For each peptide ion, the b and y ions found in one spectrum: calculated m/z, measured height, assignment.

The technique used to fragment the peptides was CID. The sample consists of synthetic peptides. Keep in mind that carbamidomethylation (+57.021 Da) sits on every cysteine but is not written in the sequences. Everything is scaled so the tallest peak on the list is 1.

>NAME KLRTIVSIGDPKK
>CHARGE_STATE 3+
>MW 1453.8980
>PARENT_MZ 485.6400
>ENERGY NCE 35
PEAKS
542.330(1.00) <b10(2+)>,372.261(0.39) <y3>,544.309(0.10) <y5>,654.904(0.10) <b12(2+)>,456.305(0.08) <b8(2+)>,663.909(0.07) <y12(2+)>,590.856(0.06) <b11(2+)>,744.425(0.06) <y7>,
356.247(0.04) <b6(2+)>,711.488(0.04) <b6>,399.763(0.03) <b7(2+)>,657.393(0.02) <y6>,1083.652(0.02) <b10>,612.419(0.02) <b5>,329.200(0.01) <y6(2+)>,798.520(0.01) <b7>,
244.147(0.01) <y4(2+)>,422.250(0.01) <y8(2+)>,478.792(0.01) <y9(2+)>,147.113(0.01) <y1>,398.287(0.01) <b3>,275.208(0.01) <y2>,843.493(0.01) <y8>,306.713(0.01) <b5(2+)>,
956.578(0.01) <y9>,607.367(0.01) <y11(2+)>,186.634(0.01) <y3(2+)>,529.316(0.01) <y10(2+)>,272.658(0.01) <y5(2+)>,911.604(0.01) <b8>,242.186(0.01) <b2>,968.625(0.01) <b9>,
499.335(0.01) <b4>,1180.705(0.01) <b11>,250.171(0.01) <b4(2+)>,487.287(0.01) <y4>
$$$$

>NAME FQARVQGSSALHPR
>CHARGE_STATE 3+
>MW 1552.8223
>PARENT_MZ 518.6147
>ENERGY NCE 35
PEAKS
639.855(1.00) <y12(2+)>,409.231(0.48) <y3>,703.884(0.39) <y13(2+)>,272.172(0.33) <y2>,641.836(0.32) <b12(2+)>,680.384(0.23) <y6>,593.352(0.20) <y5>,276.134(0.19) <b2>,
824.437(0.14) <y8>,503.272(0.12) <b4>,604.336(0.11) <y11(2+)>,481.246(0.09) <b9(2+)>,437.730(0.08) <b8(2+)>,412.722(0.08) <y8(2+)>,602.341(0.07) <b5>,730.399(0.07) <b6>,
175.119(0.06) <y1>,573.307(0.06) <b11(2+)>,365.703(0.06) <b6(2+)>,261.661(0.06) <y4(2+)>,476.752(0.06) <y9(2+)>,297.180(0.06) <y5(2+)>,384.212(0.06) <y7(2+)>,787.421(0.05) <b7>,
1032.522(0.05) <b10>,1145.606(0.05) <b11>,874.453(0.05) <b8>,690.363(0.05) <b13(2+)>,340.696(0.05) <y6(2+)>,767.416(0.04) <y7>,394.214(0.04) <b7(2+)>,205.119(0.04) <y3(2+)>,
347.171(0.04) <b3>,522.315(0.03) <y4>,961.485(0.03) <b9>,301.674(0.02) <b5(2+)>,252.140(0.01) <b4(2+)>,526.286(0.01) <y10(2+)>,1051.564(0.01) <y10>,952.496(0.01) <y9>
$$$$

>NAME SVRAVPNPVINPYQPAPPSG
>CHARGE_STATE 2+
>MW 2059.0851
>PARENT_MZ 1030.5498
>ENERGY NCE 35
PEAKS
1703.923(1.00) <b16>,1535.833(0.83) <b14>,357.177(0.73) <y4>,1147.658(0.70) <b11>,913.441(0.53) <y9>,525.267(0.41) <y6>,1547.785(0.26) <y15>,920.531(0.23) <b9>,
513.314(0.18) <b5>,1407.774(0.18) <b13>,724.410(0.16) <b7>,653.325(0.14) <y7>,1336.690(0.14) <y13>,993.034(0.13) <b19(2+)>,900.991(0.09) <b17(2+)>,852.465(0.09) <b16(2+)>,
1140.568(0.08) <y11>,816.389(0.05) <y8>,816.946(0.05) <b15(2+)>,937.500(0.05) <y18(2+)>,1033.615(0.04) <b10>,949.518(0.02) <b18(2+)>,414.246(0.02) <b4>,343.209(0.02) <b3>,
428.214(0.02) <y5>,768.420(0.02) <b14(2+)>,1244.711(0.02) <b12>,704.391(0.02) <b13(2+)>,1717.891(0.01) <y17>,821.463(0.01) <b8>,1646.854(0.01) <y16>,610.367(0.01) <b6>,
1632.886(0.01) <b15>,1450.733(0.01) <y14>,1239.637(0.01) <y12>,574.333(0.01) <b11(2+)>,517.311(0.01) <b10(2+)>,1800.976(0.01) <b17>,1873.992(0.01) <y18>
$$$$

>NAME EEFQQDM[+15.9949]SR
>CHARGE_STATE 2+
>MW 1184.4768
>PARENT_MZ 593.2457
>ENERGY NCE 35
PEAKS
652.272(1.00) <y5>,524.213(0.86) <y4>,464.203(0.76) <y7(2+)>,390.669(0.41) <y6(2+)>,780.331(0.37) <y6>,927.399(0.30) <y7>,409.186(0.26) <y3>,262.151(0.24) <y2>,
259.092(0.12) <b2>,534.219(0.08) <b4>,662.278(0.07) <b5>,406.161(0.06) <b3>,924.340(0.05) <b7>,777.305(0.05) <b6>,175.119(0.04) <y1>,1011.372(0.03) <b8>,
528.724(0.03) <y8(2+)>,1056.442(0.01) <y8>
$$$$

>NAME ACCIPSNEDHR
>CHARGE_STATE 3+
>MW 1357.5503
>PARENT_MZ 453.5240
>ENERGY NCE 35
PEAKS
564.249(1.00) <y9(2+)>,427.691(0.82) <y7(2+)>,854.375(0.29) <y7>,232.075(0.28) <b2>,484.233(0.26) <y8(2+)>,505.190(0.14) <b4>,312.178(0.14) <y2>,556.247(0.13) <y4>,
392.106(0.13) <b3>,644.264(0.07) <y10(2+)>,335.649(0.05) <y5(2+)>,379.165(0.04) <y6(2+)>,175.119(0.03) <y1>,156.593(0.03) <y2(2+)>,592.727(0.02) <b10(2+)>,670.290(0.02) <y5>,
278.627(0.01) <y4(2+)>,757.322(0.01) <y6>,602.242(0.01) <b5>,689.275(0.01) <b6>,214.106(0.01) <y3(2+)>,1047.387(0.01) <b9>,803.317(0.01) <b7>,932.360(0.01) <b8>,
967.459(0.01) <y8>
$$$$

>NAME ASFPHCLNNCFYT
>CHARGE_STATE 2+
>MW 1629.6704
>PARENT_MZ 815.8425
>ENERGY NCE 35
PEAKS
756.313(1.00) <b12(2+)>,1348.556(0.50) <b11>,736.808(0.34) <y11(2+)>,663.274(0.32) <y10(2+)>,674.782(0.26) <b11(2+)>,1201.488(0.24) <b10>,927.414(0.15) <b8>,1041.457(0.15) <b9>,
283.129(0.11) <y2>,704.271(0.11) <y5>,780.324(0.08) <y12(2+)>,601.247(0.07) <b10(2+)>,700.287(0.07) <b6>,1325.540(0.07) <y10>,931.398(0.07) <y7>,1091.428(0.06) <y8>,
590.228(0.05) <y4>,540.257(0.05) <b5>,430.197(0.02) <y3>,614.747(0.02) <y9(2+)>,521.232(0.02) <b9(2+)>,1228.487(0.02) <y9>,1511.620(0.01) <b12>,1472.609(0.01) <y11>,
306.145(0.01) <b3>,407.189(0.01) <b7(2+)>
$$$$

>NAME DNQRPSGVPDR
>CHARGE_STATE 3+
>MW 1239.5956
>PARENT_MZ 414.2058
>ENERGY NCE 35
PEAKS
387.199(1.00) <y3>,506.270(0.72) <y9(2+)>,427.709(0.47) <b8(2+)>,194.103(0.26) <y3(2+)>,364.190(0.23) <y7(2+)>,442.241(0.23) <y8(2+)>,230.077(0.10) <b2>,514.237(0.08) <b4>,
378.175(0.07) <b7(2+)>,175.119(0.06) <y1>,543.289(0.06) <y5>,349.664(0.05) <b6(2+)>,854.411(0.05) <b8>,358.136(0.05) <b3>,563.292(0.04) <y10(2+)>,290.146(0.04) <y2>,
257.622(0.04) <b4(2+)>,727.373(0.03) <y7>,755.343(0.03) <b7>,486.267(0.02) <y4>,630.321(0.02) <y6>,306.148(0.02) <b5(2+)>,243.637(0.02) <y4(2+)>,272.148(0.02) <y5(2+)>,
533.749(0.01) <b10(2+)>,476.236(0.01) <b9(2+)>,698.322(0.01) <b6>,611.290(0.01) <b5>,951.464(0.01) <b9>
$$$$

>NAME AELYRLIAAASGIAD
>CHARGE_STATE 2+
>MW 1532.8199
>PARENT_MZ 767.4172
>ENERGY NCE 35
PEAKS
665.380(1.00) <b13(2+)>,1072.615(0.86) <b10>,1001.578(0.77) <b9>,859.504(0.59) <b7>,930.541(0.53) <b8>,675.331(0.40) <y8>,700.898(0.40) <b14(2+)>,462.219(0.35) <y5>,
608.838(0.32) <b12(2+)>,604.294(0.31) <y7>,533.257(0.29) <y6>,1216.668(0.26) <b12>,1159.647(0.20) <b11>,746.420(0.09) <b6>,1329.753(0.07) <b13>,667.377(0.06) <y13(2+)>,
731.899(0.06) <y14(2+)>,633.336(0.06) <b5>,536.811(0.05) <b10(2+)>,375.187(0.05) <y4>,788.415(0.04) <y9>,901.499(0.03) <y10>,580.327(0.03) <b11(2+)>,1220.663(0.02) <y12>,
501.293(0.02) <b9(2+)>,1057.600(0.02) <y11>,314.171(0.01) <b3>,529.304(0.01) <y11(2+)>,318.166(0.01) <y3>,477.234(0.01) <b4>,430.255(0.01) <b7(2+)>
$$$$

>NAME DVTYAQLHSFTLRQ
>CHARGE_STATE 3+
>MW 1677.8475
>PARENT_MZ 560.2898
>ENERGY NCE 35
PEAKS
732.883(1.00) <y12(2+)>,682.359(0.38) <y11(2+)>,600.828(0.19) <y10(2+)>,215.103(0.10) <b2>,517.309(0.08) <y4>,766.896(0.07) <b13(2+)>,550.251(0.05) <b5>,444.738(0.05) <y7(2+)>,
501.280(0.04) <y8(2+)>,316.150(0.04) <b3>,581.780(0.04) <b10(2+)>,751.410(0.03) <y6>,791.393(0.02) <b7>,479.214(0.02) <b4>,632.304(0.02) <b11(2+)>,416.262(0.02) <y3>,
565.309(0.02) <y9(2+)>,664.378(0.01) <y5>,678.309(0.01) <b6>,464.730(0.01) <b8(2+)>,782.418(0.01) <y13(2+)>,508.246(0.01) <b9(2+)>,303.178(0.01) <y2>,888.469(0.01) <y7>,
376.208(0.01) <y6(2+)>,259.158(0.01) <y4(2+)>,928.452(0.01) <b8>,1162.553(0.01) <b10>,1001.553(0.01) <y8>,1015.484(0.01) <b9>,1200.648(0.01) <y10>
$$$$

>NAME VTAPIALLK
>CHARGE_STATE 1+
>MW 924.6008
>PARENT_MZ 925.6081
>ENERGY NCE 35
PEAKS
654.455(1.00) <y6>,725.492(0.40) <y7>,666.419(0.29) <b7>,779.503(0.25) <b8>,444.318(0.23) <y4>,553.334(0.12) <b6>,373.281(0.12) <y3>,826.540(0.05) <y8>,
369.213(0.04) <b4>,482.297(0.03) <b5>,557.402(0.02) <y5>,260.197(0.01) <y2>,272.160(0.01) <b3>
$$$$

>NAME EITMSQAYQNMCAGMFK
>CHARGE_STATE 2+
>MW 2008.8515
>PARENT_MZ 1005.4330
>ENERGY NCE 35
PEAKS
1249.516(1.00) <y10>,958.394(0.92) <y8>,1086.453(0.87) <y9>,1320.553(0.61) <y11>,713.311(0.61) <y6>,884.370(0.55) <y15(2+)>,553.280(0.36) <y5>,844.351(0.36) <y7>,
924.413(0.31) <b8>,1535.644(0.31) <y13>,482.243(0.28) <y4>,761.350(0.26) <b7>,1457.586(0.26) <b12>,1297.555(0.25) <b11>,1448.612(0.23) <y12>,768.326(0.17) <y13(2+)>,
833.846(0.16) <y14(2+)>,1716.685(0.16) <b15>,1052.472(0.15) <b9>,690.313(0.14) <b6>,1528.623(0.13) <b13>,294.181(0.12) <y2>,1166.515(0.12) <b10>,425.222(0.10) <y3>,
562.254(0.07) <b5>,1585.644(0.06) <b14>,1863.753(0.06) <b16>,1666.684(0.06) <y14>,475.222(0.04) <b4>,1767.732(0.03) <y15>,344.182(0.03) <b3>,940.912(0.02) <y16(2+)>,
724.810(0.02) <y12(2+)>,660.780(0.01) <y11(2+)>,625.262(0.01) <y10(2+)>
$$$$

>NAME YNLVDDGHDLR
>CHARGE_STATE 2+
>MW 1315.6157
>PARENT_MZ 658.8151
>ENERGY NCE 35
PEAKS
827.364(1.00) <y7>,1029.427(0.75) <b9>,926.433(0.66) <y8>,288.203(0.61) <y2>,278.114(0.45) <b2>,520.262(0.42) <y9(2+)>,391.198(0.39) <b3>,712.337(0.31) <y6>,
1039.517(0.29) <y9>,597.310(0.27) <y5>,577.283(0.16) <y10(2+)>,1142.511(0.11) <b10>,605.293(0.10) <b5>,403.230(0.10) <y3>,914.400(0.09) <b8>,490.266(0.08) <b4>,
540.289(0.06) <y4>,414.186(0.06) <y7(2+)>,720.320(0.05) <b6>,463.720(0.05) <y8(2+)>,571.759(0.01) <b10(2+)>,777.341(0.01) <b7>,299.159(0.01) <y5(2+)>,1153.560(0.01) <y10>,
515.217(0.01) <b9(2+)>
$$$$

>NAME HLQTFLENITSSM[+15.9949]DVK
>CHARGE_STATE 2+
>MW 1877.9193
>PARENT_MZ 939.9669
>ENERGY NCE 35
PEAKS
783.355(1.00) <y7>,1628.784(0.89) <y14>,1096.579(0.84) <b9>,1139.525(0.82) <y10>,1010.482(0.75) <y9>,1252.609(0.71) <y11>,869.452(0.68) <b7>,1500.725(0.64) <y13>,
740.409(0.63) <b6>,682.308(0.55) <y6>,361.208(0.49) <y3>,1633.753(0.48) <b14>,1197.626(0.44) <b10>,866.914(0.42) <b15(2+)>,627.325(0.42) <b5>,1399.677(0.40) <y12>,
896.439(0.36) <y8>,983.495(0.26) <b8>,871.438(0.26) <y15(2+)>,1284.658(0.25) <b11>,595.276(0.19) <y5>,379.209(0.14) <b3>,1732.821(0.14) <b15>,599.317(0.12) <b10(2+)>,
480.257(0.11) <b4>,817.380(0.10) <b14(2+)>,508.244(0.09) <y4>,1371.690(0.08) <b12>,1741.868(0.08) <y15>,814.895(0.07) <y14(2+)>,1518.726(0.07) <b13>,686.349(0.07) <b12(2+)>,
750.866(0.05) <y13(2+)>,700.342(0.05) <y12(2+)>,492.251(0.04) <b8(2+)>,759.867(0.02) <b13(2+)>,548.793(0.02) <b9(2+)>,448.723(0.01) <y8(2+)>
$$$$

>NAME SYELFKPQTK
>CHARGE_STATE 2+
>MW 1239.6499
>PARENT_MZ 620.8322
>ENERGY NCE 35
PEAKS
748.435(1.00) <y6>,473.272(0.91) <y4>,861.519(0.61) <y7>,601.367(0.59) <y5>,495.785(0.54) <y8(2+)>,380.145(0.45) <b3>,251.103(0.38) <b2>,990.562(0.36) <y8>,
493.229(0.22) <b4>,577.316(0.15) <y9(2+)>,640.298(0.13) <b5>,431.263(0.13) <y7(2+)>,1094.552(0.08) <b9>,993.504(0.08) <b8>,248.160(0.06) <y2>,768.393(0.02) <b6>,
374.721(0.02) <y6(2+)>,376.219(0.02) <y3>,865.445(0.01) <b7>,497.256(0.01) <b8(2+)>,547.779(0.01) <b9(2+)>,433.226(0.01) <b7(2+)>,1153.625(0.01) <y9>
$$$$